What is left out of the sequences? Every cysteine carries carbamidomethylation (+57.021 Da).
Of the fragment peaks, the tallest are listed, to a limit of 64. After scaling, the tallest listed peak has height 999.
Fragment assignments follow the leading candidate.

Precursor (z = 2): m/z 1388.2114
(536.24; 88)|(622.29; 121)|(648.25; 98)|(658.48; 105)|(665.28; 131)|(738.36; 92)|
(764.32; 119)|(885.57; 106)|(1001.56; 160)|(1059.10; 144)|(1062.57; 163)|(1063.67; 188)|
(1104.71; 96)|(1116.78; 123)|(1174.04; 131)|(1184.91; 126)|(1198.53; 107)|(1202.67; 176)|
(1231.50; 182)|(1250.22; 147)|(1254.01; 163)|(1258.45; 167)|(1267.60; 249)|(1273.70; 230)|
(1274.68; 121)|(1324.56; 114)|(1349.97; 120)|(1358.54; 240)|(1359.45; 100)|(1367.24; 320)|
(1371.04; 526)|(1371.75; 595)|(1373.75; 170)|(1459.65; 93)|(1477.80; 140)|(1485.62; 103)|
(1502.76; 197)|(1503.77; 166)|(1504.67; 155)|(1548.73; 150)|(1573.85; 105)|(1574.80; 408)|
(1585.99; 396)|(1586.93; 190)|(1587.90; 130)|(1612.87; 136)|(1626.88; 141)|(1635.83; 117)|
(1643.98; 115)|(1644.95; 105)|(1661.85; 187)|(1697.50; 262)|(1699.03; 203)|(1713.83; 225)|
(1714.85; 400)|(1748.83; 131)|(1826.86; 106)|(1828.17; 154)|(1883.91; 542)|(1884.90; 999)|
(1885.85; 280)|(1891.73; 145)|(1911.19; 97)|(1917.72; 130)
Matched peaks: b4 (536.24); b5-NH3 (648.25); y6 (658.48); b5 (665.28); b6 (764.32); b9 (1062.57); y12 (1202.67); y13 (1273.70); y13 13C (1274.68); b12-H2O (1371.75); b13 (1502.76); b13 13C (1503.77); b14 (1573.85); y16 (1585.99); y16 13C (1586.93); y17 (1713.83); y19 (1883.91)
Top hit: [Delta:H(2)C(2)]-NHEEEVKGLQAQIASSGLTVEVDAPK
Conf.: medium

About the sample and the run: Biological source: Homo sapiens. Conditions of this sample: strain: MCF-7; material: cells; extract: immunoprecipitate, in-gel trypsin digest. Digest: trypsin. Low-resolution MS/MS; allow 0.5 m/z on fragment masses.